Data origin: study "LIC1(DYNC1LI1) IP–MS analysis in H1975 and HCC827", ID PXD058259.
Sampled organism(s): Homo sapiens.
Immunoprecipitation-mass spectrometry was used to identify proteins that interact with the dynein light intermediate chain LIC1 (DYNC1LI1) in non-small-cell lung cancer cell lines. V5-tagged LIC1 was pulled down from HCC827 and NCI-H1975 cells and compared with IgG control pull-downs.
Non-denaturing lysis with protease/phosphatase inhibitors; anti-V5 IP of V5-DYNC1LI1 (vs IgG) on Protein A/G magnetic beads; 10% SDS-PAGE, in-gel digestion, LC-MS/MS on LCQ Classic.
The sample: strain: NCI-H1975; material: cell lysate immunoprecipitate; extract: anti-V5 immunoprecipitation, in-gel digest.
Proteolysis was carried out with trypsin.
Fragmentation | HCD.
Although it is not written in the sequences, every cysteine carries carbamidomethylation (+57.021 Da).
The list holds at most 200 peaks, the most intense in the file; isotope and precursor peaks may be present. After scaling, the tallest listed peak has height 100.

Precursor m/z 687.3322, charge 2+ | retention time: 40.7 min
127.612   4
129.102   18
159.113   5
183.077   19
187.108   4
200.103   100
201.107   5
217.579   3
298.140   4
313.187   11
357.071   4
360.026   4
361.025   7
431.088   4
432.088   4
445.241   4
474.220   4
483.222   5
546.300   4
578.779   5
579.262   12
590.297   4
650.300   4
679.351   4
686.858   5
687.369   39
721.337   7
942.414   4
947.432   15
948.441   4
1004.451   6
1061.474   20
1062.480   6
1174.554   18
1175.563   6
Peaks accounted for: b2-NH3 183.08; b2 200.10; b2 isotope 201.11; internal PEA 298.14; b3 313.19; y9^2+ 474.22; y12-H2O^2+ 578.78; y5 579.26; y6 650.30; y7 721.34; y9 947.43; y9 isotope 948.44; y10 1004.45; y11 1061.47; y11 isotope 1062.48; y12 1174.55; y12 isotope 1175.56
Sequence: AQLGGPEAAKSDET
Assignment confidence: 99%
Modified residues: none; Elemental formula: C56H92N16O24; Calculated monoisotopic mass: 1372.6470 Da; Error: +2.0 ppm; Bond coverage: 7 of 13; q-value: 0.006; Source protein: Heat shock protein beta-1 (HSPB1, P04792); Position in protein: 189-202; Protein's organism: Homo sapiens; Precursor neutral mass: 1372.650 Da; Termini: one end was not made by the enzyme; Residues the ladder does not order: A1-Q2, P6-E7, K10-T14